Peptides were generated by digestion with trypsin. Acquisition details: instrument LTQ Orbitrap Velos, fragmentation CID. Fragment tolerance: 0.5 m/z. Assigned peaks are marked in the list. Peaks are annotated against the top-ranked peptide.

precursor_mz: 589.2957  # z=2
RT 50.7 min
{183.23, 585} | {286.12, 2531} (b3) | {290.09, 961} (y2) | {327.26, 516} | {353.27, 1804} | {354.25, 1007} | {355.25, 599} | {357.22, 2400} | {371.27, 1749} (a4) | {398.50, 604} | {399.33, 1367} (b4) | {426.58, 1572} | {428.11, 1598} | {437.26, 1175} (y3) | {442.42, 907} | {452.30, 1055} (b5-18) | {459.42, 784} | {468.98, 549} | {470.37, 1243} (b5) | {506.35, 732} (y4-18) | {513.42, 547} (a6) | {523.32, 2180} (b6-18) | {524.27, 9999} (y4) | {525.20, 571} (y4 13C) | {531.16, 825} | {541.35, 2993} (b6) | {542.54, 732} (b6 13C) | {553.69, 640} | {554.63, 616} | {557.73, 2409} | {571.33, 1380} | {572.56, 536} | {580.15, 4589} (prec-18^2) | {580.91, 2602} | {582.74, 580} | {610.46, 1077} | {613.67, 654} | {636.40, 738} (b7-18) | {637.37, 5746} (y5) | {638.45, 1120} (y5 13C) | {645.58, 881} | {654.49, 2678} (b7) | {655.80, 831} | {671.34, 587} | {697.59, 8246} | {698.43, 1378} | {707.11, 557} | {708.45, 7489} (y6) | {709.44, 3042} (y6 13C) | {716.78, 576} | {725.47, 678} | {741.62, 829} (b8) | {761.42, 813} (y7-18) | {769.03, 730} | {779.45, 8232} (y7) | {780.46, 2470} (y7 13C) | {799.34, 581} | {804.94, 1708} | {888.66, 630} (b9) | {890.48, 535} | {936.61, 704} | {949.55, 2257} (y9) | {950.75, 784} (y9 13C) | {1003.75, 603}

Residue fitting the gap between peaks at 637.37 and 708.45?
That is a gap of 71.08, so it matches alanine (A) (residue mass 71.04).

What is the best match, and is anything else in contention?
IDGLAALSM(ox)DR (confidence 0.99)